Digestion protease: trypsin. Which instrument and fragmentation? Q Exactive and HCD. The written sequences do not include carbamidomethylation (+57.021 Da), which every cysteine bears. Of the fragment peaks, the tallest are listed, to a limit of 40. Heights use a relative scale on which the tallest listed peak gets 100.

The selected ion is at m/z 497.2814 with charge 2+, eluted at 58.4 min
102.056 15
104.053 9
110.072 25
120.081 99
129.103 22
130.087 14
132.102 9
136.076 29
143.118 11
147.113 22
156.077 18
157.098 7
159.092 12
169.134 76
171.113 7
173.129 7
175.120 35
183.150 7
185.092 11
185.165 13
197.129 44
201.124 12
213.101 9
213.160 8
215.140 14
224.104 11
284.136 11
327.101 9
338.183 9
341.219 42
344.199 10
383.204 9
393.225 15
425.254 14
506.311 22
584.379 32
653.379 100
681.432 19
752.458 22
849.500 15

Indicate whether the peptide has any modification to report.
No, none.

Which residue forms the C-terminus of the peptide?
The residue is arginine (R).

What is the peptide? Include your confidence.
- GSPVFIAFR (prob. 99%)

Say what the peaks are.
y5+ 653.379 | F immonium 120.081 | y1+ 175.120 | y4+ 506.311 | y3+ 393.225 | y7+ 849.500 | y7++ 425.254 | b3-H2O+ 224.104 | int PVF 344.199

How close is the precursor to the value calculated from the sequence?
We calculate m/z 497.2795, so the error is +3.9 ppm.

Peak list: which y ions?
y1, y3, y4, y5 and y7.

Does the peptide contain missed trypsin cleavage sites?
Count: 0.

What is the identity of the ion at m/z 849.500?
The ion at m/z 849.500 is y7+, corresponding to the last 7 residues (PVFIAFR), charge 1+.